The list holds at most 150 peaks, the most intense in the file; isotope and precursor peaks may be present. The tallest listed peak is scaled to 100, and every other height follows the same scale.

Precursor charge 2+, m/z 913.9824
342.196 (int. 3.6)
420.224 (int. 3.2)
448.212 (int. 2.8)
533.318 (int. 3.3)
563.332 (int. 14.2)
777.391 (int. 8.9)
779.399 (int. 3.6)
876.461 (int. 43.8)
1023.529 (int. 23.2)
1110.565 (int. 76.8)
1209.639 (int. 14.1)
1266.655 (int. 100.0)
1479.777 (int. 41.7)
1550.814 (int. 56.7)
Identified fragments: y4 at 563.332, y6 +TD at 779.399, y7 +P at 876.461, y8 +F at 1023.529, y9 +S at 1110.565, y10 +V at 1209.639, y11 +G at 1266.655, y14 +GGV at 1479.777, y15 +A at 1550.814
Possible identities:
* YIAGGVGVSFPTDQLFR (0.99)
Calculated monoisotopic mass: 1825.9363 Da | Backbone bonds with an ion: 9 of 16 | Stretches of unproven order: Y1-I2, G4-V6, T12-D13, Q14-R17

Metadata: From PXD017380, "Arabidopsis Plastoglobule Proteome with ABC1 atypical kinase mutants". Derived from Arabidopsis thaliana. Recorded for this sample: strain: Col-0; time: 2.5 weeks growth; medium: soil, 16 hour photoperiod. Digestion of the proteins employed trypsin. The instrument used was Q Exactive.